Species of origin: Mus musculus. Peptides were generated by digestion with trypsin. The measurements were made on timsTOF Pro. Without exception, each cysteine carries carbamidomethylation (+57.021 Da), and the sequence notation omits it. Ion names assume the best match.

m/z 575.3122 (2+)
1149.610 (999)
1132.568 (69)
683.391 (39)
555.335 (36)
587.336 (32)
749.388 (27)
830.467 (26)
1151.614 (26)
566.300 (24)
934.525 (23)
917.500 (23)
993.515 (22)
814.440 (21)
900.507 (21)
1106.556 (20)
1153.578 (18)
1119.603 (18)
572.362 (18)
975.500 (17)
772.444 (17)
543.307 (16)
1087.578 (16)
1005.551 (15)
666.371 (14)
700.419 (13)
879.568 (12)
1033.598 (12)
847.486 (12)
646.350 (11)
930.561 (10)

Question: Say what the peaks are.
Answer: y5 (572.36); y6 +Q (700.42); y7 +F (847.49); y8 +S (934.53); y9 +A (1005.55); b10 (975.50); y5-NH3 (555.34); y6-NH3 (683.39); y7-NH3 (830.47); y8-NH3 (917.50); p-H2O^2+ (566.30); p (1149.61)

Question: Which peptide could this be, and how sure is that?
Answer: SGASFQGALRR
Match confidence: very high, 99%
Runners-up: none

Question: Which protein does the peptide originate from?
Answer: Calcium-transporting ATPase (Atp2b2, S4R1C4), residues 1104 to 1114.

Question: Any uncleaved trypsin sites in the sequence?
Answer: 1: after R10.

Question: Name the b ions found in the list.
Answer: b10.